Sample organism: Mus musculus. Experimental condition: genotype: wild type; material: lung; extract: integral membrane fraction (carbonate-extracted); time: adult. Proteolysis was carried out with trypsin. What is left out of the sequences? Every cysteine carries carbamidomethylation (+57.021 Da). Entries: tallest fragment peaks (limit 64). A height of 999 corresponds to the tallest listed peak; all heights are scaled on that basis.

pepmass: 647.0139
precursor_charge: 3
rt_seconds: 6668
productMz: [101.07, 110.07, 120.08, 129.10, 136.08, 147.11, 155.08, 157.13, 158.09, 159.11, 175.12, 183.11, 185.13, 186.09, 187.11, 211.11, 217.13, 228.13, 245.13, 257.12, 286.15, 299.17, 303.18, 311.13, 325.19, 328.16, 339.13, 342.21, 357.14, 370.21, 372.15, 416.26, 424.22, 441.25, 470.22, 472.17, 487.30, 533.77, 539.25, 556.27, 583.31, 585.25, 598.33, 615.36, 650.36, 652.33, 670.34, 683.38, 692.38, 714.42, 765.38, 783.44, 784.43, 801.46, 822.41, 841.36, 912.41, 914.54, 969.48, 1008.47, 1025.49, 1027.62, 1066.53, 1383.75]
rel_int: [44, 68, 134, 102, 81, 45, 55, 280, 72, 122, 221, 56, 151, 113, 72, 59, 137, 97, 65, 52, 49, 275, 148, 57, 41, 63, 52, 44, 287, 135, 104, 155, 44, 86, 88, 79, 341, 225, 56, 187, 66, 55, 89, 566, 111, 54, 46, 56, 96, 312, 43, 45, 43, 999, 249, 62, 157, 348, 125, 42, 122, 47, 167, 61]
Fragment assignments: 175.12 = y1; 303.18 = y2; 416.26 = y3; 487.30 = y4; 615.36 = y5; 714.42 = y6; 801.46 = y7; 914.54 = y8; 1027.62 = y9; 1383.75 = y13; 692.38 = y13^2; 185.13 = b2; 299.17 = b3; 370.21 = b4; 441.25 = b5; 556.27 = b6; 912.41 = b10; 1025.49 = b11; 158.09 = y1-NH3; 286.15 = y2-NH3; 598.33 = y5-NH3; 783.44 = y7-H2O; 784.43 = y7-NH3; 683.38 = y13-H2O^2; 424.22 = b5-NH3; 539.25 = b6-NH3; 1008.47 = b11-NH3; 157.13 = a2; 342.21 = a4; 155.08 = int. PG; 159.11 = int. SV-CO; 186.09 = int. NA; 187.11 = int. SV; 228.13 = int. LN; 257.12 = int. NAA; 357.14 = int. DPGS; 372.15 = int. NAAD; 583.31 = int. PGSDLL; 101.07 = imm Q
First choice: ALNAADPGSDLLSVQALQR, probability 0.99
Calculated monoisotopic mass: 1938.0171 Da | Error: +1.5 ppm | Bonds covered: 14 of 18 | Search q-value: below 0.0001 | Protein's organism: Mus musculus | Measured neutral mass: 1938.020 Da | Order not fixed by the main ion series: A1-L2, P7-D10